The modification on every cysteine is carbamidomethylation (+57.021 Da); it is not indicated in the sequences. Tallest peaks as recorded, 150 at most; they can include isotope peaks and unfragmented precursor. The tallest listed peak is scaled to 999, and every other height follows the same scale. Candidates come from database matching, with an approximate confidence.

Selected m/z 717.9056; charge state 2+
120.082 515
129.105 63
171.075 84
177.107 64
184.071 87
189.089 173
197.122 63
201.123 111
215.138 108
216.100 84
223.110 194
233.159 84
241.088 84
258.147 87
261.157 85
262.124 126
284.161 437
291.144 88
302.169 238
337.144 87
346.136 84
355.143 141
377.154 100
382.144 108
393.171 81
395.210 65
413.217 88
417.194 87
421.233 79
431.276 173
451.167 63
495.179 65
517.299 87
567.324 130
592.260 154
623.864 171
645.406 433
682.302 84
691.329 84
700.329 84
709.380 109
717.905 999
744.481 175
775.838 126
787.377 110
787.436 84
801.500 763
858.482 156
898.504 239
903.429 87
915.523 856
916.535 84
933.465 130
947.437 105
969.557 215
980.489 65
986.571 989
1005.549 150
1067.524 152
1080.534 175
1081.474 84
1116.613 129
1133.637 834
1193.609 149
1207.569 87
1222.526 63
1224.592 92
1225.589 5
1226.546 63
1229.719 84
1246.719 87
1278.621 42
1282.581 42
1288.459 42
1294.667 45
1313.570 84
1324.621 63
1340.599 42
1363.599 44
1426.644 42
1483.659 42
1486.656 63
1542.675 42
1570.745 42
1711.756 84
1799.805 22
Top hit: STLFANGVTLAGRK (0.99)
Monoisotopic mass: 1433.7991 Da
Precursor error: -1.7 ppm
Matched intensity: 61%
Backbone bonds with an ion: 8 of 13
Residues the ladder does not order: S1-T2, T9-L10, A11-K14
Ion assignments: y4+ at 431.276, y6+ at 645.406, y7+ at 744.481, y8+ at 801.500, y9+ at 915.523, y10+ at 986.571, y11+ at 1133.637, y11++ at 567.324, y12+ at 1246.719, y12++ at 623.864, b2+ at 189.089, b3+ at 302.169, b7+ at 691.329, y9-NH3+ at 898.504, y10-NH3+ at 969.557, y11-NH3+ at 1116.613, y12-NH3+ at 1229.719, b2-H2O+ at 171.075, b3-H2O+ at 284.161, parent-NH3++ at 709.380, parent++ at 717.905, internal-VT at 201.123, internal-TL at 215.138, internal-LF at 261.157, immonium F at 120.082

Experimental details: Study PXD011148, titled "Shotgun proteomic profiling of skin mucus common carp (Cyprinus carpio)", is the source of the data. Biological source: Cyprinus carpio. Experimental condition: material: skin mucus; treatment: Ichthyophthirius multifiliis exposure by cohabitation; time: 1 day post-exposure; group: exposed 1 day. enzyme=trypsin. Instrument: TripleTOF 5600.